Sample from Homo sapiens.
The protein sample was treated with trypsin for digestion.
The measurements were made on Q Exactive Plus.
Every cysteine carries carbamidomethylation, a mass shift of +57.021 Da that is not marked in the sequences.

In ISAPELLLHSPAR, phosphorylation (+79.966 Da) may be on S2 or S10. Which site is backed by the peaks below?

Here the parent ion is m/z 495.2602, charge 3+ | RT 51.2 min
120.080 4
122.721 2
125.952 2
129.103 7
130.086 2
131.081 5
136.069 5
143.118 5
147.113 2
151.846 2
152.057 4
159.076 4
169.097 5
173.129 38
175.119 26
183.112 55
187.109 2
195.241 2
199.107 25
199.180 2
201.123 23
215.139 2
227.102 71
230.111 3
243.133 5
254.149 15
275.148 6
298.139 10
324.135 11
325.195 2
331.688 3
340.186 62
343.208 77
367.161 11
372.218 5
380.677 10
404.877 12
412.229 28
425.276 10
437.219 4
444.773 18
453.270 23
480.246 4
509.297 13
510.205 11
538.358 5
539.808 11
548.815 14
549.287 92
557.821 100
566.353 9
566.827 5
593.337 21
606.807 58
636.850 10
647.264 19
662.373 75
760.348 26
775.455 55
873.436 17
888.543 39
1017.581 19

It is on S10, making the peptide ISAPELLLHS(+79.97)PAR. b2 at 201.123, y10^2+ at 606.807 and y6 at 760.348 can be matched with the modification on S10, but not with it on S2.

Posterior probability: 99%
Assigned peaks: int(SA-28) = 131.081; int(SA) = 159.076; int(AP) = 169.097; a2 = 173.129; y1 = 175.119; b2-18 = 183.112; int(PE-28) = 199.107; b2 = 201.123; int(EL-28) = 215.139; int(PE) = 227.102; int(EL) = 243.133; b3-18 = 254.149; y5-98^2+ = 275.148; int(APE) = 298.139; y5^2+ = 324.135; y3-18 = 325.195; y6-98^2+ = 331.688; int(PEL) = 340.186; y3 = 343.208; y6^2+ = 380.677; y10^3+ = 404.877; y4-98 = 412.229; y7^2+ = 437.219; y8-98^2+ = 444.773; int(PELL) = 453.270; b5-18 = 480.246; y9-98^2+ = 509.297; y4 = 510.205; y5-98 = 549.287; y10-98^2+ = 557.821; int(PELLL) = 566.353; y10^2+ = 606.807; y12-98^2+ = 636.850; y5 = 647.264; y6-98 = 662.373; y6 = 760.348; y7-98 = 775.455; y7 = 873.436; y8-98 = 888.543; y9-98 = 1017.581